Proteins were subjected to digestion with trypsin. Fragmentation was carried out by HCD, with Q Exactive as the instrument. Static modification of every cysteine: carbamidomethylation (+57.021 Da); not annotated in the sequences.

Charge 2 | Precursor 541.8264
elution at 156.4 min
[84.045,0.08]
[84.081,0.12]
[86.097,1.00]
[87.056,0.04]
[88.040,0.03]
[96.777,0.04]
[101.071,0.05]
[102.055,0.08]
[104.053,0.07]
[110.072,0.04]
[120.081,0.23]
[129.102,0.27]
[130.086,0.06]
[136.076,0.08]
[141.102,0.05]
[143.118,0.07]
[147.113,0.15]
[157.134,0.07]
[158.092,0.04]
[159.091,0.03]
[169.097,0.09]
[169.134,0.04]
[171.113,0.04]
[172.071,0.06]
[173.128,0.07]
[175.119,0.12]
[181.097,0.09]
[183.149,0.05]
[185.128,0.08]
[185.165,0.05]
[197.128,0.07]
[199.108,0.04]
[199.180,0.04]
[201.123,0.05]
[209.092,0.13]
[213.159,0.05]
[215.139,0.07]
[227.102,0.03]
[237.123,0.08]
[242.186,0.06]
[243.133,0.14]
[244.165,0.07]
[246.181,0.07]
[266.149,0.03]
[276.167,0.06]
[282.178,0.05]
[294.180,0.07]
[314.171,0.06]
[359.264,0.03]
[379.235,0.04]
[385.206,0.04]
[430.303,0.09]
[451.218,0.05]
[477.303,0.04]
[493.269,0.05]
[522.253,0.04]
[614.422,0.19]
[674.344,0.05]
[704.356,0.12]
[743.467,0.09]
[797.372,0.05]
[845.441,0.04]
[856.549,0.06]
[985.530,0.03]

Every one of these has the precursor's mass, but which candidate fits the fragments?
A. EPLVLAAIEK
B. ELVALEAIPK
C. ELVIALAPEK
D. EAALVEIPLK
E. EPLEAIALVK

E, which is EPLEAIALVK.

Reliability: very high, 99%
Assignments:
| m/z | ion |
|---|---|
| 84.05 | E-H2O immonium |
| 84.08 | K-NH3 immonium |
| 86.10 | L/I immonium |
| 102.06 | a1 |
| 129.10 | y1-H2O |
| 130.09 | y1-NH3 |
| 147.11 | y1 |
| 199.11 | a2 |
| 209.09 | b2-H2O |
| 227.10 | b2 |
| 246.18 | y2 |
| 314.17 | LEA internal |
| 359.26 | y3 |
| 385.21 | EAIA internal |
| 430.30 | y4 |
| 451.22 | b4-H2O |
| 477.30 | y9++ |
| 522.25 | b5-H2O |
| 614.42 | y6 |
| 743.47 | y7 |
| 856.55 | y8 |